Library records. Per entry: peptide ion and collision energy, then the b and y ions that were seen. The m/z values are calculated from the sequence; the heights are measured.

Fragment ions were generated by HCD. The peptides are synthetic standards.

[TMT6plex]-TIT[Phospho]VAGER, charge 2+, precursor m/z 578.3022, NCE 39
175.119 999 y1
304.162 50 y2
331.218 380 b1
361.183 120 y3
432.220 190 y4
444.302 180 b2
531.289 330 y5
625.316 30 b3
724.384 20 b4

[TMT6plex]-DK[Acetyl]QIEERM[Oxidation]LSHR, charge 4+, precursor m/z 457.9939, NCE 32
156.593 20 y2++
175.119 370 y1
200.109 20 y3++
258.155 170 b2++
312.178 130 y2
322.184 220 b3++
345.197 220 b1
399.210 190 y3
408.219 70 y6++
472.740 360 y7++
512.294 50 y4
515.303 829 b2
537.261 999 y8++
593.803 519 y9++
643.361 619 b3
657.833 60 y10++
659.329 60 y5
756.445 20 b4

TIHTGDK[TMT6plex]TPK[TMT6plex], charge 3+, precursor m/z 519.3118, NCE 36
215.139 40 b2
352.198 170 b3
376.276 60 y1
453.246 40 b4
466.321 250 y4++
473.328 210 y2
523.834 50 y5++
552.345 599 y6++
574.376 30 y3
602.869 999 y7++
671.398 340 y8++